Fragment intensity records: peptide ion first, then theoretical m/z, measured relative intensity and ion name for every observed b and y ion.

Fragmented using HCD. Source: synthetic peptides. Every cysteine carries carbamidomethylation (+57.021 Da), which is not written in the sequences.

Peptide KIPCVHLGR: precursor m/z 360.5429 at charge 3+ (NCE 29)
175.1190 120 y1
232.1404 150 y2
241.6453 110 y4++
242.1863 40 b2
291.1795 30 y5++
345.2245 320 y3
371.1949 260 y6++
419.7213 999 y7++
476.2633 50 y8++
482.2834 529 y4
581.3518 539 y5
741.3824 519 y6
838.4352 40 y7

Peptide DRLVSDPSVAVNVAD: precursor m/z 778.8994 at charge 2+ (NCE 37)
134.0448 50 y1
205.0819 80 y2
272.1353 40 b2
304.1503 20 y3
385.2194 40 b3
392.2034 40 b7++
435.7194 60 b8++
484.2878 70 b4
485.2536 80 b9++
520.7722 170 b10++
570.3064 20 b11++
571.3198 90 b5
676.8621 50 b13++
686.3468 999 b6
783.3995 20 b7
870.4316 350 b8
871.4520 80 y9
969.5000 260 b9
1040.5371 490 b10
1139.6055 90 b11
1253.6484 140 b12

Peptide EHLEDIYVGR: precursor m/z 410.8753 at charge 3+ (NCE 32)
166.1080 20 y3++
175.1190 330 y1
232.1404 539 y2
247.6397 50 y4++
267.1088 420 b2
331.2088 999 y3
380.1928 270 b3
494.2722 809 y4
509.2354 90 b4
607.3562 20 y5
624.2624 549 b5
722.3832 20 y6
737.3464 170 b6
900.4098 20 b7

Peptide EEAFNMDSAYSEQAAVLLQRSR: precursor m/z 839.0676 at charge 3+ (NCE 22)
259.0925 136 b2
330.1296 166 b3
477.1980 61 b4
571.3436 15 y10++
591.2409 30 b5
635.8649 15 y11++
679.3810 151 y12++
722.2814 45 b6
760.9126 257 y13++
796.4312 242 y14++
839.9472 605 y15++
897.4607 999 y16++
962.9809 651 y17++
1020.0024 939 y18++
1093.5366 348 y19++
1129.0552 303 y20++

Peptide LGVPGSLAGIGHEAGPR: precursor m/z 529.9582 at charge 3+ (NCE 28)
171.1128 80 b2
270.1812 60 b3
329.1932 20 y3
333.6695 20 y6++
362.1803 20 y7++
400.2303 40 y4
447.2330 40 y9++
482.7516 60 y10++
529.2729 40 y5
539.2936 40 y11++
582.8096 70 y12++
611.3204 160 y13++
659.8467 999 y14++
666.3318 30 y6
709.3810 20 y15++
723.3533 120 y7
737.8917 30 y16++
836.4373 20 y8
893.4588 100 y9
964.4959 70 y10

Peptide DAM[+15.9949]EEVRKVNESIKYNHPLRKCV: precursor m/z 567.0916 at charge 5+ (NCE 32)
118.0863 312 y1
136.0755 219 imm Y
187.0713 359 b2
278.1169 94 y2
334.1067 78 b3
386.7285 859 y6++
396.2098 16 y9+++
406.2119 47 y3
438.9082 16 y10+++
455.2580 94 y7++
505.6135 78 y12+++
512.2795 94 y8++
562.3130 109 y4
586.6420 62 y14+++
593.8111 203 y9++
657.8586 421 y10++
662.3632 999 y16+++
714.4006 140 y11++
747.4197 62 y18+++
757.9166 78 y12++
772.4498 500 y6
790.4338 140 y19+++
822.4379 47 y13++
833.4481 47 y20+++
879.4594 78 y14++